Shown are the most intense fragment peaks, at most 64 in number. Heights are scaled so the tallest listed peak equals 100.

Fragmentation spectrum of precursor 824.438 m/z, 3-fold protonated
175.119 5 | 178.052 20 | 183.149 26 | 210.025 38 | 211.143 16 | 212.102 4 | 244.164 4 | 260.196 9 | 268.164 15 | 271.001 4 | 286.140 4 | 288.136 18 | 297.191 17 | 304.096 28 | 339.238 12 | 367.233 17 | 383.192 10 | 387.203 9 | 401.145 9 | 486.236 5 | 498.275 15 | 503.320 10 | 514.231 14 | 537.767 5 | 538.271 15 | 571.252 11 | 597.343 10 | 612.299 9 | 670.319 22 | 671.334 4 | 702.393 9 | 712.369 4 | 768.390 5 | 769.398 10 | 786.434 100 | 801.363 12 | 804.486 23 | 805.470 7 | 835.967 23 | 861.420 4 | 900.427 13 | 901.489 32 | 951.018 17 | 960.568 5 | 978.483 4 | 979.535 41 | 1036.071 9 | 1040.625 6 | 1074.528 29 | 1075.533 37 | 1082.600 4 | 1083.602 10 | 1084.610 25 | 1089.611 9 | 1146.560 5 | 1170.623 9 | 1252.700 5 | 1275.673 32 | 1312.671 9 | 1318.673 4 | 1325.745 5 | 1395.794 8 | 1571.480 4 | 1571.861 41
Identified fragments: 260.196 [y2], 503.320 [y5], 804.486 [y8], 960.568 [y10], 1089.611 [y11], 1275.673 [y13], 702.393 [y14²⁺], 1571.861 [y16], 786.434 [y16²⁺], 835.967 [y17²⁺], 901.489 [y18²⁺], 951.018 [y19²⁺], 979.535 [y20²⁺], 1036.071 [y21²⁺], 1084.610 [y22²⁺], 1170.623 [y24²⁺], 304.096 [b3], 401.145 [b4], 514.231 [b5], 571.252 [b6], 670.319 [b7], 801.363 [b8], 900.427 [b9], 486.236 [a5], 183.149 [int PL-CO], 211.143 [int PL], 268.164 [int PLG], 286.140 [int EGV], 288.136 [int GVM], 297.191 [int PAK], 367.233 [int PLGV], 383.192 [int GDPL], 387.203 [int GVMV], 498.275 [int PLGVM], 597.343 [int PLGVMV], 612.299 [int PAKGEE]
Leading candidate: MGDPLGVMVPAKGEEGVSTLSGVIK [confident, 99%]
Molecular formula: C107H183N27O35S2 | Bond coverage: 15 of 24 | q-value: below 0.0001 | Organism: Pseudomonas aeruginosa | Observed mass: 2470.292 Da | Residues whose order the peaks leave open: G2-D3, P10-A11, G13-E14, G16-V17, S18-L20, S21-V23, I24-K25

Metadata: The biological material was derived from Pseudomonas aeruginosa PAO1. Conditions of this sample: strain: PAO1; material: cell lysate; medium: iron-starvation medium. The peptides result from digestion with trypsin. Analysis was carried out on Q Exactive.